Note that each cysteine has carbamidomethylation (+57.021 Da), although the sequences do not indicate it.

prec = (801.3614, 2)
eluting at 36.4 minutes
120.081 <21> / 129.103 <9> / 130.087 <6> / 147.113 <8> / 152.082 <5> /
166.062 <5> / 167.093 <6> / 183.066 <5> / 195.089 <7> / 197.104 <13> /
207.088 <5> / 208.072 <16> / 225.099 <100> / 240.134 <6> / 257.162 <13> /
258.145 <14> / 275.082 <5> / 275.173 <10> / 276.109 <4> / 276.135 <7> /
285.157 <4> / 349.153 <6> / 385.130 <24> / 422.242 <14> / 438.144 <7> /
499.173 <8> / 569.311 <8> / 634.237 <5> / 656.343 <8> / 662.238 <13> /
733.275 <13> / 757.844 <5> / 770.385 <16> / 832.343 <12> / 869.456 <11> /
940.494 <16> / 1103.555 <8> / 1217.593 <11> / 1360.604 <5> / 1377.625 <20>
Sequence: SHCNYAVNSFFQK
Chance of being right: 99%
Calculated mass: 1600.7093 Da
Error: -0.6 ppm
Bond coverage: 12 of 12
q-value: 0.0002
Order taken from the database: none
Peaks accounted for: 120.081: imm F, 129.103: y1-H2O, 130.087: y1-NH3, 147.113: y1, 197.104: a2, 207.088: b2-H2O, 225.099: b2, 257.162: y2-H2O, 258.145: y2-NH3, 275.082: int. CN, 275.173: y2, 276.135: int. FQ, 285.157: int. AVN, 349.153: int. NYA, 385.130: b3, 422.242: y3, 438.144: int. CNY, 499.173: b4, 569.311: y4, 656.343: y5, 662.238: b5, 733.275: b6, 757.844: y12 2+, 770.385: y6, 832.343: b7, 869.456: y7, 940.494: y8, 1103.555: y9, 1217.593: y10, 1360.604: y11-NH3, 1377.625: y11

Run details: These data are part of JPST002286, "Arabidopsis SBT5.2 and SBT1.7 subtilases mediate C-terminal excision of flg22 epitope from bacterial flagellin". Experimental condition: organism: Arabidopsis thaliana; strain: Columbia; material: submerged culture medium; genotype: wild type; medium: B5 liquid medium with 1% sucrose; extract: Lys-C/trypsin digest. Proteins were digested with trypsin. Run on Q Exactive, fragmented with HCD.